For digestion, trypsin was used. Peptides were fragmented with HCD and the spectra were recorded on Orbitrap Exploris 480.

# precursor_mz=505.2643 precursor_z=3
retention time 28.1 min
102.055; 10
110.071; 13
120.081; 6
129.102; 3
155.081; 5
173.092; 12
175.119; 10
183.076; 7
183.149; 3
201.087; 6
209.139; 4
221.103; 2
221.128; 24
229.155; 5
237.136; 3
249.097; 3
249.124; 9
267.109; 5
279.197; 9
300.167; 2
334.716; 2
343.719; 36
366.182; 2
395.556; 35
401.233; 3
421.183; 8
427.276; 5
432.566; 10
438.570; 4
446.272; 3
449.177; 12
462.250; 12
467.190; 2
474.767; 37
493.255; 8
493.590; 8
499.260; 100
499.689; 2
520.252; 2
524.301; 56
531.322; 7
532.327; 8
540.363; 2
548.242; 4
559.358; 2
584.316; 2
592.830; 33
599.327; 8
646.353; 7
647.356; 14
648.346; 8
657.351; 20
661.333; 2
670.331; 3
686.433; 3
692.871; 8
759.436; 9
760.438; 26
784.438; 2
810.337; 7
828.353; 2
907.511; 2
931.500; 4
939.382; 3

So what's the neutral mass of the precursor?
1512.771 Da, obtained as 3 × (m/z − 1.00728).

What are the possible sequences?
EAEHVFDELLRR
ID confidence: 99%
Alternative assignments: none in contention

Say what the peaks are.
175.12 y1; 279.20 y4^2+; 686.43 y5; 343.72 y5^2+; 401.23 y6^2+; 474.77 y7^2+; 524.30 y8^2+; 592.83 y9^2+; 395.56 y9^3+; 657.35 y10^2+; 438.57 y10^3+; 692.87 y11^2+; 462.25 y11^3+; 201.09 b2; 467.19 b4; 828.35 b7; 670.33 b11^2+; 427.28 y3-NH3; 540.36 y4-NH3; 334.72 y5-H2O^2+; 784.44 y6-NH3; 931.50 y7-NH3; 584.32 y9-NH3^2+; 648.35 y10-H2O^2+; 183.08 b2-H2O; 449.18 b4-H2O; 548.24 b5-H2O; 810.34 b7-H2O; 939.38 b8-H2O; 661.33 b11-H2O^2+; 102.06 a1; 173.09 a2; 499.26 prec-H2O^3+; 209.14 internal HV-CO; 237.14 internal HV; 249.10 internal EH-H2O; 267.11 internal EH; 110.07 imm(H); 120.08 imm(F)